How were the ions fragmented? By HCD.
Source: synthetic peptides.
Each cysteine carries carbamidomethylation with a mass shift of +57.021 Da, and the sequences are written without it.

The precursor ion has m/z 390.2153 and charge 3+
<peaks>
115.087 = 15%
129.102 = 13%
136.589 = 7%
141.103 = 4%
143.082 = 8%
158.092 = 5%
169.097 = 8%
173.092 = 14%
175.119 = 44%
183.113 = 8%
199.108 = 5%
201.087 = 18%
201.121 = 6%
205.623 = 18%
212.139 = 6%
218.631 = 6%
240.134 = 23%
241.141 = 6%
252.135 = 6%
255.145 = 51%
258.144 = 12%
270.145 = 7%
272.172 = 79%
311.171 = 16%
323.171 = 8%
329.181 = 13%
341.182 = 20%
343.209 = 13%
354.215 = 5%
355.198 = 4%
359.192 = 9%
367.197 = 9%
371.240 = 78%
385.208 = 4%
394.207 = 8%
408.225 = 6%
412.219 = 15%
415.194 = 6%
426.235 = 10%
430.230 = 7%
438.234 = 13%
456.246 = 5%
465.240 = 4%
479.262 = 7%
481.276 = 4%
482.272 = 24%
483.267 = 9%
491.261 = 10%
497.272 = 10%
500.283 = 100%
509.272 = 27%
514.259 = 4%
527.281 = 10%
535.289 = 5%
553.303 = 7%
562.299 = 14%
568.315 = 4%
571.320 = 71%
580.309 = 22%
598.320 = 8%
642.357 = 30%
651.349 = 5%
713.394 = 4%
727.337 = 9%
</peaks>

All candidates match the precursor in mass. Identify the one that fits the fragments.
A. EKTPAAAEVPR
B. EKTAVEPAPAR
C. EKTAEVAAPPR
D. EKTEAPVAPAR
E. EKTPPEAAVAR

The answer is A, EKTPAAAEVPR.

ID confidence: 99%
Labelled peaks:
- y1+, 175.12
- y2+, 272.17
- y2++, 136.59
- y3+, 371.24
- y4+, 500.28
- y5+, 571.32
- y6+, 642.36
- y7+, 713.39
- b2+, 258.14
- b3+, 359.19
- b4+, 456.25
- b5+, 527.28
- b6+, 598.32
- y1-NH3+, 158.09
- y2-NH3+, 255.15
- y3-NH3+, 354.22
- y4-H2O+, 482.27
- y5-H2O+, 553.30
- b2-H2O+, 240.13
- b3-H2O+, 341.18
- b4-H2O+, 438.23
- b5-H2O+, 509.27
- b6-H2O+, 580.31
- b7-H2O+, 651.35
- int(AA-CO), 115.09
- int(PA-CO), 141.10
- int(AA), 143.08
- int(PA), 169.10
- int(AE-CO), 173.09
- int(TP), 199.11
- int(AE), 201.09
- int(TPA-H2O), 252.14
- int(TPA), 270.15
- int(PAAA), 311.17